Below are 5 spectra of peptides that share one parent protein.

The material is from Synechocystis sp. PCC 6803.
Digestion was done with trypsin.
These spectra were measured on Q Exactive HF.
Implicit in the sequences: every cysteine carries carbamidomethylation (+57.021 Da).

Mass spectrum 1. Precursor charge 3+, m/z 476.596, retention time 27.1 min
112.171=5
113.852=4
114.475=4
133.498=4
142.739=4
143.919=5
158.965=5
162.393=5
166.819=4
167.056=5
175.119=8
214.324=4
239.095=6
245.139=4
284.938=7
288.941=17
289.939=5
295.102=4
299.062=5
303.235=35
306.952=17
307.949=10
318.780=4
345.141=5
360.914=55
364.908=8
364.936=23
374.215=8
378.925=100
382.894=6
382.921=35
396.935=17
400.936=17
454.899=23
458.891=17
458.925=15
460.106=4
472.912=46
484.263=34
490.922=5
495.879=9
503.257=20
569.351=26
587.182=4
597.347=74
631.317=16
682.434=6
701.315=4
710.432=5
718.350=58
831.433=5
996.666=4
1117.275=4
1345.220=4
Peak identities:
y1	175.119
int. SQE	345.141
y3	374.215
b5	484.263
y4	503.257
a6	569.351
b6	597.347
y5	631.317
a7	682.434
b7	710.432
y6	718.350
y7	831.433
Proposed peptide: RQAAGIISQEAQR, 99%

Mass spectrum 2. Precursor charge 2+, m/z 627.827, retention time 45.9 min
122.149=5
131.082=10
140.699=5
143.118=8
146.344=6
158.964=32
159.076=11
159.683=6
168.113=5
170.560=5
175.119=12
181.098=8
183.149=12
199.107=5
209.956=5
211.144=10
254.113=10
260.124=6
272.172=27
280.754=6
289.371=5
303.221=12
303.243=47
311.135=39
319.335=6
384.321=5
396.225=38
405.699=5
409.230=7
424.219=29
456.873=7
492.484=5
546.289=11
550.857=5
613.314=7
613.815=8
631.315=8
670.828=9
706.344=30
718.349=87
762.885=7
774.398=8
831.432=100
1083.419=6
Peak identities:
y1	175.119
b3	254.113
b4	311.135
a5	396.225
b5	424.219
y5	631.315
y6	718.349
y7	831.432
Proposed peptide: [Gln->pyro-Glu]-QAAGIISQEAQR, 99%

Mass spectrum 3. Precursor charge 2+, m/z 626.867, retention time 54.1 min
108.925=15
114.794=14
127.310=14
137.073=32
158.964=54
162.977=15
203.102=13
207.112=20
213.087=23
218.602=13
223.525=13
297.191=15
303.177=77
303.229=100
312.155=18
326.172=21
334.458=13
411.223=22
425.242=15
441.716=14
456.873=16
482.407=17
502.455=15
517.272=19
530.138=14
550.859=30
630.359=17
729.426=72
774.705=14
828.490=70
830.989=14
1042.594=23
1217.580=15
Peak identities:
y2	303.177
int. PDV	312.155
b3	326.172
int. PDVV	411.223
b4	425.242
y4	517.272
y5	630.359
y6	729.426
y7	828.490
y9	1042.594
Proposed peptide: LPDVVVIVDQR, 99%

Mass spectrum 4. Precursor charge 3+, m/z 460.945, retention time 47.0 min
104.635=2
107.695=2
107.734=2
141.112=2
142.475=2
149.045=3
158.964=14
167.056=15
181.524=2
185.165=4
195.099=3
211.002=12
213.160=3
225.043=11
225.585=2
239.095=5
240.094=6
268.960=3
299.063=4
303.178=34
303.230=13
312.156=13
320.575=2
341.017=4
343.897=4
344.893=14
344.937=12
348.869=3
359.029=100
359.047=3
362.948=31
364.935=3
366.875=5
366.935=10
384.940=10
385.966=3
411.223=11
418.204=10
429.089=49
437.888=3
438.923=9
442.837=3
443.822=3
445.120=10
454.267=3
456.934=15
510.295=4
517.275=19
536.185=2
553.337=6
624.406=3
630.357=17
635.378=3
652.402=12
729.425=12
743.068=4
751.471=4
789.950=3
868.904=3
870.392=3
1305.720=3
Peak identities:
y2	303.178
int. PDV	312.156
int. PDVV	411.223
y3	418.204
b4	454.267
int. PDVVV	510.295
y4	517.275
b5	553.337
a6	624.406
y5	630.357
b6-17	635.378
b6	652.402
y6	729.425
b7	751.471
Proposed peptide: KLPDVVVIVDQR, 99%

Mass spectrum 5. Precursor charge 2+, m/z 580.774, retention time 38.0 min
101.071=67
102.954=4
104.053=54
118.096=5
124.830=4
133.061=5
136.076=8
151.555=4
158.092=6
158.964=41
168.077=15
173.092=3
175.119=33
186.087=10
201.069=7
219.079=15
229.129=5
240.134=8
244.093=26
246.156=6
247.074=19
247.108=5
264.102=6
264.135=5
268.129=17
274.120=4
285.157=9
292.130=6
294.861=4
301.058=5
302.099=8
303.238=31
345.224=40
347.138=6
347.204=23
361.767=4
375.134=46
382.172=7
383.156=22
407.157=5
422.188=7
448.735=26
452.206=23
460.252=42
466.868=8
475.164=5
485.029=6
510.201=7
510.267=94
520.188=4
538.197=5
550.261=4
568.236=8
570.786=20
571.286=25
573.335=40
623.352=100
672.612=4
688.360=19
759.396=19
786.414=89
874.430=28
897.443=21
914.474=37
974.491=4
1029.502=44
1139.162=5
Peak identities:
imm(Q)	101.071
imm(M)	104.053
imm(Y)	136.076
y1-17	158.092
int. TA	173.092
y1	175.119
a2	219.079
y2-17	229.129
int. DQ	244.093
y2	246.156
b2	247.074
int. QY-28	264.135
int. QY	292.130
a3	347.138
y3	347.204
b3	375.134
int. DQY	407.157
y7-18^2	448.735
a4	510.201
y4	510.267
b4-18	520.188
b4	538.197
y5	623.352
y6	786.414
y7-17	897.443
y7	914.474
y8	1029.502
Proposed peptide: MDQYIYTAR, 99%

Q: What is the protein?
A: Small ribosomal subunit protein uS2 (rpsB, P74071).

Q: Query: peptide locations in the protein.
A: MDQYIYTAR (27-35), RQAAGIISQEAQR (74-86), QAAGIISQEAQR (75-86), KLPDVVVIVDQR (156-167), LPDVVVIVDQR (157-167).

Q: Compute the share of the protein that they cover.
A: Covered: 34 of 269 residues = 13%.